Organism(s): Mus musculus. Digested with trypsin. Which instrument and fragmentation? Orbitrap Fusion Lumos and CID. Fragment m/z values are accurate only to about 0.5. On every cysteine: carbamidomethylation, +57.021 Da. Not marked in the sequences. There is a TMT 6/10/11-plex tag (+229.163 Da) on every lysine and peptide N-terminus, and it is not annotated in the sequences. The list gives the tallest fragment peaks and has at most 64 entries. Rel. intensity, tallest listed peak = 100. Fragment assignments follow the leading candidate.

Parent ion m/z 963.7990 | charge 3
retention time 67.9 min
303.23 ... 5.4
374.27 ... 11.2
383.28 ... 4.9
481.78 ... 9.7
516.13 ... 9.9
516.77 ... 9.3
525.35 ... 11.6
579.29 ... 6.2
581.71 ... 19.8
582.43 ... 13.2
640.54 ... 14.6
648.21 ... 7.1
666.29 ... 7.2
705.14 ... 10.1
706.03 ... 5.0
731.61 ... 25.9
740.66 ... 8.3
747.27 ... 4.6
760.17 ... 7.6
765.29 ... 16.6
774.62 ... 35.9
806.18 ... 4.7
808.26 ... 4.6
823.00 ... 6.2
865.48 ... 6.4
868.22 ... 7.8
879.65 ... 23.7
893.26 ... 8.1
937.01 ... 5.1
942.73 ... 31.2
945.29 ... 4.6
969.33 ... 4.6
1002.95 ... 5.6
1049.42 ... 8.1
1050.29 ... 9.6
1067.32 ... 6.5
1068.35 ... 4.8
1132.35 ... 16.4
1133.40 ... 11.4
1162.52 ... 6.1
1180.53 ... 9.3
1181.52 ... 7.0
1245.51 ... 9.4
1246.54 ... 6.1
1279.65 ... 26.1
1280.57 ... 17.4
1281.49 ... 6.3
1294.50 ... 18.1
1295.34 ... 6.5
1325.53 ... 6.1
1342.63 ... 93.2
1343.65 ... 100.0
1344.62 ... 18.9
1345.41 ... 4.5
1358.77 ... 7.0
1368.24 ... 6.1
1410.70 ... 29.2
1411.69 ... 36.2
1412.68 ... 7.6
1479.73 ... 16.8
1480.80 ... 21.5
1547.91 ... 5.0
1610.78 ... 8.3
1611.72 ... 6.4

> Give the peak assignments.
303.23 is y2 +QR, 969.33 is y8, 1132.35 is y9 +Y, 1245.51 is y10 +I, 1342.63 is y11 +P, 1479.73 is y12 +H, 740.66 is y12^2, 1610.78 is y13 +M, 579.29 is b3 +SMM, 666.29 is b4 +S, 1180.53 is b9, 1279.65 is b10 +V, 640.54 is b10^2, 1410.70 is b11 +M, 774.62 is b12^2 +H, 823.00 is b13^2 +P, 879.65 is b14^2 +I, 1294.50 is b21^2, 747.27 is b5-H2O, 1049.42 is b8-H2O, 1162.52 is b9-H2O, 865.48 is a6, 1133.40 is y9+i, 1181.52 is b9+i, 1246.54 is y10+i, 1280.57 is b10+i, 1611.72 is y13+i

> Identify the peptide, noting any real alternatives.
SMMSVQSSLVMHPIYTYGSEEQR
Assignment confidence: 0.99
Alternative assignments: nothing close

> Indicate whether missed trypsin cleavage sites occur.
No.

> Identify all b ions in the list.
b3, b4, b9, b10, b11, b12, b13, b14 and b21.

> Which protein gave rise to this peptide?
Glutaryl-CoA dehydrogenase, mitochondrial (Gcdh, Q60759), residues 139 to 161.